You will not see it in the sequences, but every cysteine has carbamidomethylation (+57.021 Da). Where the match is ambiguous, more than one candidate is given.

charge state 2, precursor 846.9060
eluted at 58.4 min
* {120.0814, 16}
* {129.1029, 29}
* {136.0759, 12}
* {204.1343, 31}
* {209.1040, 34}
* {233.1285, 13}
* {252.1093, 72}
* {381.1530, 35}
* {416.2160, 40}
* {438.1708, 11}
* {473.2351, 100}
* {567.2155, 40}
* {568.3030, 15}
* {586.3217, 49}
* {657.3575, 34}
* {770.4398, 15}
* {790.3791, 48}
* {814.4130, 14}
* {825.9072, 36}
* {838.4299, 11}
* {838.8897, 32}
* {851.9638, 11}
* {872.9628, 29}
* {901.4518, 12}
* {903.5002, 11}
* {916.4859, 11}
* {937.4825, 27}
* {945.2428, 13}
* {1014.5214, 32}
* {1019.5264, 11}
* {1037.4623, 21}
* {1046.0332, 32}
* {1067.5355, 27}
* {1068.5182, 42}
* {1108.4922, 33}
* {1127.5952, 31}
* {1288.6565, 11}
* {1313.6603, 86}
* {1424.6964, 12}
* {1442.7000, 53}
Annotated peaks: 204.1343 = y2 +GK; 416.2160 = y4 +PD; 473.2351 = y5 +G; 586.3217 = y6 +L; 657.3575 = y7 +A; 770.4398 = y8 +L; 1014.5214 = y10 +ED; 1127.5952 = y11 +I; 1313.6603 = y13 +GE; 1442.7000 = y14 +E; 790.3791 = y15++ +H; 129.1029 = y1-H2O; 568.3030 = y6-H2O; 1424.6964 = y14-H2O
Proposed sequence: (ac)-AHEGEIEDLALGPDGK
Certainty: 99%
Alternatives: none
PTMs: acetylation on the N-terminus; Calculated monoisotopic mass: 1691.8002 Da; Precursor mass error: -1.7 ppm; Explained intensity: 48%; Neutral mass: 1691.797 Da; Stretches of unproven order: G4-E5, E7-D8, P13-D14, G15-K16

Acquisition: Species: Homo sapiens. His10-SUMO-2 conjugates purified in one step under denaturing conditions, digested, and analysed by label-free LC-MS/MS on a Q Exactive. Sample conditions: strain: U2OS; treatment: untreated; time: 0 h; extract: His10-SUMO-2 conjugate purification (denaturing). The digestion used trypsin. The data were collected using HCD fragmentation.